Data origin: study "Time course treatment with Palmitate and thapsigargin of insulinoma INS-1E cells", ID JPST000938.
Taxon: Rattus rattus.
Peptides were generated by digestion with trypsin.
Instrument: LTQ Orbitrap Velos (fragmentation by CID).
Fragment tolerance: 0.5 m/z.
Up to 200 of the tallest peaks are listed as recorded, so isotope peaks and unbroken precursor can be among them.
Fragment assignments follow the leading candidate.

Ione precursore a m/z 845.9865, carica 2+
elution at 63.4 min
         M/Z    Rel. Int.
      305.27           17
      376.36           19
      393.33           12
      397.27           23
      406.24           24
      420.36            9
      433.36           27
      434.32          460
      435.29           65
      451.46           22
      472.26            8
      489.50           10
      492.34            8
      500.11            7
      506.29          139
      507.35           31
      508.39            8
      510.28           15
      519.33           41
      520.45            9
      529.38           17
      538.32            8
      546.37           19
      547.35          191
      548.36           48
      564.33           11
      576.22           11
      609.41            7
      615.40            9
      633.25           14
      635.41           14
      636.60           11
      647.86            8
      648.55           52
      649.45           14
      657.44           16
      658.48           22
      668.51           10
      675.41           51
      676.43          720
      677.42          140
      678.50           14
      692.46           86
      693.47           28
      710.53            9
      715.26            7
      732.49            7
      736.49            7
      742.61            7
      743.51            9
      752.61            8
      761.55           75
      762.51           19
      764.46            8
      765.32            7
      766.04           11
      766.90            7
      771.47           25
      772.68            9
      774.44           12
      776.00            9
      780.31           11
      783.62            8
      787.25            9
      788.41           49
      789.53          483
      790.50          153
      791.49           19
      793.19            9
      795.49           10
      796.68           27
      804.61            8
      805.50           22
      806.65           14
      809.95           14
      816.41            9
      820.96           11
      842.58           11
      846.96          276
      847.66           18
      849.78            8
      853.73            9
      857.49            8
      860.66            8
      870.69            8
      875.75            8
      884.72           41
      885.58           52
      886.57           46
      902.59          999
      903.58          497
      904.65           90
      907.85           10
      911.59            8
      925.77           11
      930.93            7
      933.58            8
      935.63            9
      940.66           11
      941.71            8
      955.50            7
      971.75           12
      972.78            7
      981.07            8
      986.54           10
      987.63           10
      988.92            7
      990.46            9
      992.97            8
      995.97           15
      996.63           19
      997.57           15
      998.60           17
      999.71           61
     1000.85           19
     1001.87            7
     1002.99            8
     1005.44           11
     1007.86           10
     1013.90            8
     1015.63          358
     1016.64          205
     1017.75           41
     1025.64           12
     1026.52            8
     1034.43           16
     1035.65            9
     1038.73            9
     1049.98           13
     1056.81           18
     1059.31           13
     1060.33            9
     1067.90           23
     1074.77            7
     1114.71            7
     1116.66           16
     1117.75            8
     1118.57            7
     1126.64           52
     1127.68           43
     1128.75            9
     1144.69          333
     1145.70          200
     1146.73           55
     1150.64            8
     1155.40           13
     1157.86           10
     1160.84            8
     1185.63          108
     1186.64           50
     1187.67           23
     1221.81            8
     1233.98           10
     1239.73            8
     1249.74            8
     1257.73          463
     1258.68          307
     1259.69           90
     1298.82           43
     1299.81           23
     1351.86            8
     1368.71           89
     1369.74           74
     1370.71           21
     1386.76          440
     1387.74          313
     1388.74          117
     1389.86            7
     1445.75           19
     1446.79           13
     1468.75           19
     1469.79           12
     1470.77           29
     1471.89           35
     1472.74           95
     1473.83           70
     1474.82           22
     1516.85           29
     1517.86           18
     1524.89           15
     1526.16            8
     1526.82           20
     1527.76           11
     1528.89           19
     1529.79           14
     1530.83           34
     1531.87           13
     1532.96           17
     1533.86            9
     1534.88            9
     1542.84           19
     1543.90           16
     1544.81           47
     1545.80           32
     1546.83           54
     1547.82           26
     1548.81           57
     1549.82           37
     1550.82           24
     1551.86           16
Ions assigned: 506.29 y4+, 692.46 y6+ +GE, 805.50 y7+ +L, 902.59 y8+ +P, 1015.63 y9+ +I, 1144.69 y10+ +E, 1257.73 y11+ +I, 434.32 b1+ +[+304.2054]-E, 547.35 b2+ +I, 676.43 b3+ +E, 789.53 b4+ +I, 886.57 b5+ +P, 999.71 b6+ +L, 1185.63 b8+ +GE, 1298.82 b9+ +L, 1516.85 b11+ +FA, 675.41 y6-NH3+, 788.41 y7-NH3+, 885.58 y8-NH3+, 1126.64 y10-H2O+, 658.48 b3-H2O+, 771.47 b4-H2O+, 406.24 a1+, 519.33 a2+, 648.55 a3+, 761.55 a4+, 435.29 b1+ isotope, 507.35 y4+ isotope, 548.36 b2+ isotope, 677.42 b3+ isotope, 693.47 y6+ isotope, 790.50 b4+ isotope, 806.65 y7+ isotope, 903.58 y8+ isotope, 1000.85 b6+ isotope, 1016.64 y9+ isotope, 1145.70 y10+ isotope, 1186.64 b8+ isotope, 1258.68 y11+ isotope, 1299.81 b9+ isotope, 1517.86 b11+ isotope
First choice: [+304.2054]-EIEIPLGELFAR
Assignment confidence: very high, 99%
Elemental formula: C71[13C]7H127N18[15N]O22; Precursor mass error: -1.4 ppm; Share of listed intensity explained: 64%; Cleavages seen: 9 of 11; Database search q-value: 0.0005